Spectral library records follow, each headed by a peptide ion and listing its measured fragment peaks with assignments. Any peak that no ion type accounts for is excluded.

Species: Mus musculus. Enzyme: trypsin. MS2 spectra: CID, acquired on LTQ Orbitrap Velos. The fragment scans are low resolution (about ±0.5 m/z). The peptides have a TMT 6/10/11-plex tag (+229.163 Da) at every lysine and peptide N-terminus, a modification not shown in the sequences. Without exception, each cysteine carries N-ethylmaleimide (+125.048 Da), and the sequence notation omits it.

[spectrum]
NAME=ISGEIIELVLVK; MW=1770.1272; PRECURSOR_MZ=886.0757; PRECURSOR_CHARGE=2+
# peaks
#1 pico 376.25 intens. 37 y1
#2 pico 588.36 intens. 48 y3
#3 pico 687.53 intens. 24 y4
#4 pico 729.32 intens. 29 b5
#5 pico 814.49 intens. 27 a6
#6 pico 842.50 intens. 27 b6
#7 pico 912.59 intens. 24 y6-NH3
#8 pico 929.54 intens. 100 y6
#9 pico 930.50 intens. 25 y6 isotope
#10 pico 971.48 intens. 43 b7
#11 pico 1042.64 intens. 47 y7
#12 pico 1084.57 intens. 41 b8
#13 pico 1085.53 intens. 23 b8 isotope
#14 pico 1155.74 intens. 32 y8
#15 pico 1183.61 intens. 58 b9
#16 pico 1184.74 intens. 29 b9 isotope
#17 pico 1296.74 intens. 41 b10
#18 pico 1395.76 intens. 23 b11
#19 pico 1428.79 intens. 24 y11
Estimated confidence: very high, 99%

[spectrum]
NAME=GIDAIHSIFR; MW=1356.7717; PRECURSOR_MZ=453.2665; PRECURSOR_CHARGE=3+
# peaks
#1 pico 175.16 intens. 3 y1
#2 pico 330.33 intens. 97 y5²⁺
#3 pico 386.85 intens. 4 y6²⁺
#4 pico 413.34 intens. 13 y7-H2O²⁺
#5 pico 418.86 intens. 52 b6²⁺
#6 pico 422.34 intens. 49 y7²⁺
#7 pico 435.25 intens. 62 y3
#8 pico 447.33 intens. 87 precursor-H2O³⁺
#9 pico 462.29 intens. 10 b7²⁺
#10 pico 515.33 intens. 55 b3
#11 pico 516.29 intens. 6 b3 isotope
#12 pico 522.30 intens. 100 y4
#13 pico 523.28 intens. 12 y4 isotope
#14 pico 586.32 intens. 59 b4
#15 pico 587.30 intens. 7 b4 isotope
#16 pico 592.33 intens. 6 b9²⁺
#17 pico 659.32 intens. 43 y5
#18 pico 660.31 intens. 7 y5 isotope
#19 pico 699.43 intens. 94 b5
#20 pico 700.38 intens. 13 b5 isotope
Estimated confidence: very high, 99%

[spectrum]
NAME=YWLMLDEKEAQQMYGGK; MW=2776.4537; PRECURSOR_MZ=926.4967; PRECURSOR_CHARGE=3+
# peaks
#1 pico 393.22 intens. 35 b1
#2 pico 490.32 intens. 42 y3
#3 pico 579.28 intens. 36 b2
#4 pico 653.42 intens. 66 y4
#5 pico 654.42 intens. 22 y4 isotope
#6 pico 692.42 intens. 34 b3
#7 pico 769.92 intens. 23 b8²⁺
#8 pico 784.46 intens. 38 y5
#9 pico 785.42 intens. 16 y5 isotope
#10 pico 799.61 intens. 52 y10²⁺
#11 pico 823.43 intens. 25 b4
#12 pico 834.10 intens. 65 b9²⁺
#13 pico 863.86 intens. 88 y11²⁺
#14 pico 869.60 intens. 71 b10²⁺
#15 pico 912.47 intens. 25 y6
#16 pico 933.79 intens. 15 b11²⁺
#17 pico 978.22 intens. 37 y13²⁺
#18 pico 997.76 intens. 88 b12²⁺
#19 pico 1023.51 intens. 17 y7-NH3 or a6
#20 pico 1040.48 intens. 15 y7
#21 pico 1043.89 intens. 100 y14²⁺
#22 pico 1051.52 intens. 81 b6
#23 pico 1052.57 intens. 69 b6 isotope
#24 pico 1111.56 intens. 24 y8
#25 pico 1180.52 intens. 15 b7
Estimated confidence: very high, 99%

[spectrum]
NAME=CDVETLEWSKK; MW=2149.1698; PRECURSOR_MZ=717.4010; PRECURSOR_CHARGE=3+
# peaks
#1 pico 376.19 intens. 47 y1
#2 pico 503.86 intens. 92 y4²⁺
#3 pico 573.25 intens. 63 b2
#4 pico 574.27 intens. 31 b2 isotope
#5 pico 625.25 intens. 29 y6²⁺
#6 pico 672.25 intens. 29 b3
#7 pico 675.41 intens. 32 y7²⁺
#8 pico 711.62 intens. 100 precursor-H2O³⁺
#9 pico 740.24 intens. 27 y8²⁺
#10 pico 789.68 intens. 99 y9²⁺
#11 pico 801.30 intens. 22 b4
#12 pico 838.16 intens. 23 y10-H2O²⁺
#13 pico 847.39 intens. 26 y10²⁺
#14 pico 888.18 intens. 34 b10²⁺
#15 pico 988.67 intens. 53 y4-H2O
#16 pico 1015.49 intens. 23 b6
#17 pico 1144.59 intens. 33 b7
#18 pico 1145.61 intens. 29 b7 isotope
Estimated confidence: very high, 99%

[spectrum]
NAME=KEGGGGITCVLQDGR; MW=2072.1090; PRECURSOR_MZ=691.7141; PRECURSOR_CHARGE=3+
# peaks
#1 pico 232.12 intens. 12 y2
#2 pico 473.03 intens. 14 b6²⁺
#3 pico 529.46 intens. 12 b7²⁺
#4 pico 579.68 intens. 9 b8²⁺
#5 pico 588.27 intens. 5 y5
#6 pico 686.03 intens. 12 precursor-H2O³⁺
#7 pico 743.84 intens. 15 y14²⁺ or b10²⁺
#8 pico 800.33 intens. 22 b11²⁺
#9 pico 864.35 intens. 16 b12²⁺
#10 pico 921.88 intens. 100 b13²⁺
#11 pico 950.40 intens. 9 b14²⁺
#12 pico 1016.43 intens. 8 y8
#13 pico 1017.41 intens. 6 y8 isotope
Estimated confidence: very high, 99%

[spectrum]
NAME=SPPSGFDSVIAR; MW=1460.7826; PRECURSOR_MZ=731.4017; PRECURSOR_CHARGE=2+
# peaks
#1 pico 289.18 intens. 10 a1
#2 pico 317.23 intens. 29 b1
#3 pico 342.13 intens. 6 y3-NH3
#4 pico 524.74 intens. 6 y10²⁺
#5 pico 545.39 intens. 67 y5
#6 pico 546.39 intens. 7 y5 isotope
#7 pico 573.31 intens. 71 y11²⁺
#8 pico 722.49 intens. 58 precursor-H2O²⁺
#9 pico 864.39 intens. 6 y8
#10 pico 917.39 intens. 56 b7
#11 pico 918.41 intens. 10 b7 isotope
#12 pico 951.45 intens. 12 y9
#13 pico 986.53 intens. 5 b8-H2O
#14 pico 1048.49 intens. 18 y10
#15 pico 1103.56 intens. 10 b9
#16 pico 1145.56 intens. 100 y11
#17 pico 1146.54 intens. 13 y11 isotope
#18 pico 1216.58 intens. 6 b10
#19 pico 1287.56 intens. 10 b11
Estimated confidence: very high, 98%